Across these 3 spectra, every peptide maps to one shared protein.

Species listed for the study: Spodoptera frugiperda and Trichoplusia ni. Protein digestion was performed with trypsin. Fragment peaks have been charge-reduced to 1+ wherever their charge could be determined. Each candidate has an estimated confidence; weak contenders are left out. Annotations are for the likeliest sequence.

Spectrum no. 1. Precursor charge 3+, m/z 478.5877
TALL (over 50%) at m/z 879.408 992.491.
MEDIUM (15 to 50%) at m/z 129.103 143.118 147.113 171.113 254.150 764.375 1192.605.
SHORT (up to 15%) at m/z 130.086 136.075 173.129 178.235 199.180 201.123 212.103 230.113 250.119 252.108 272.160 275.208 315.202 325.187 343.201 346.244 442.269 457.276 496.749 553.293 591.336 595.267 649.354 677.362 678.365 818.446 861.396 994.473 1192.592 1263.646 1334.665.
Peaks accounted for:
m/z 147.113: y1 +K
m/z 275.208: y2 +K
m/z 346.244: y3 +A
m/z 649.354: y6 +SSE
m/z 764.375: y7 +D
m/z 879.408: y8 +N(+0.98)
m/z 992.491: y9 +I
m/z 496.749: y9²⁺
m/z 553.293: y10²⁺ +L
m/z 1192.605: y11 +S
m/z 1263.646: y12 +A
m/z 171.113: b2 +VA
m/z 442.269: b5 +ASL
m/z 129.103: y1-H2O
m/z 130.086: y1-NH3
m/z 457.276: y4-H2O
m/z 861.396: y8-H2O
m/z 143.118: a2
m/z 173.129: internal SL-CO
m/z 201.123: internal SL
m/z 212.103: internal AAS-H2O
m/z 230.113: internal AAS
m/z 254.150: internal ASL-H2O
m/z 272.160: internal ASL
m/z 343.201: internal AASL
Top hit: VAASLIN(+0.98)DSSEAKK (99%)

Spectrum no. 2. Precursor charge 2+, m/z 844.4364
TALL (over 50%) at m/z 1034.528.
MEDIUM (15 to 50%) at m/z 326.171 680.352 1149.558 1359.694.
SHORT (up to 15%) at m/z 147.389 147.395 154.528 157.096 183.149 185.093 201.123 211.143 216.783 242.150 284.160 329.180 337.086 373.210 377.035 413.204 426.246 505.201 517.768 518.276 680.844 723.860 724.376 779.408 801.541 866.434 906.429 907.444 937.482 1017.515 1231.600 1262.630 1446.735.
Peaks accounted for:
m/z 373.210: y3 +PEK
m/z 779.408: y6 +YSR
m/z 866.434: y7 +S
m/z 937.482: y8 +A
m/z 1034.528: y9 +P
m/z 517.768: y9²⁺
m/z 1149.558: y10 +D
m/z 1262.630: y11 +L
m/z 1359.694: y12 +P
m/z 680.352: y12²⁺
m/z 1446.735: y13 +S
m/z 723.860: y13²⁺
m/z 242.150: b3 +GAL
m/z 329.180: b4 +S
m/z 1017.515: y9-NH3
m/z 157.096: internal SP-CO
m/z 183.149: internal PL-CO
m/z 185.093: internal SP
m/z 201.123: internal LS
m/z 211.143: internal PL
m/z 326.171: internal PLD
m/z 413.204: internal SPLD
Top hit: GALSPLDPASYSRPEK (99%)

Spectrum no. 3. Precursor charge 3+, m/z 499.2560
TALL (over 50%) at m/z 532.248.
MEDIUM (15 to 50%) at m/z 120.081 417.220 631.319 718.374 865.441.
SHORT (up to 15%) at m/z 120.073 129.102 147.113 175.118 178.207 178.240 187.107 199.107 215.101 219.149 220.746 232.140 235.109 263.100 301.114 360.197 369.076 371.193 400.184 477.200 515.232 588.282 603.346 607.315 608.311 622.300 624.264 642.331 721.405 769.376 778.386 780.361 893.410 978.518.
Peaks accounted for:
m/z 175.118: y1 +R
m/z 232.140: y2 +G
m/z 360.197: y3 +Q
m/z 417.220: y4 +G
m/z 532.248: y5 +N(+0.98)
m/z 631.319: y6 +V
m/z 778.386: y7 +F
m/z 893.410: y8 +D
m/z 603.346: b5
m/z 718.374: b6 +D
m/z 865.441: b7 +F
m/z 187.107: internal DV-CO
m/z 215.101: internal DV
m/z 235.109: internal FD-CO
m/z 263.100: internal FD
m/z 301.114: internal N(+0.98)GQ
m/z 400.184: internal VN(+0.98)GQ
m/z 477.200: internal DVFD
m/z 120.081: imm(F)
Top hit: LKDVFDFVN(+0.98)GQGR (99%)

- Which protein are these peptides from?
  Leukotriene A-4 hydrolase isoform X1 (LOC113504874, A0A7E5WQX7, Trichoplusia ni).

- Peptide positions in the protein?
  GALSPLDPASYSRPEK (44-59), VAASLINDSSEAKK (365-378), LKDVFDFVNGQGR (589-601).

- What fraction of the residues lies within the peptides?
  Together they cover 43 out of 655 residues (7%).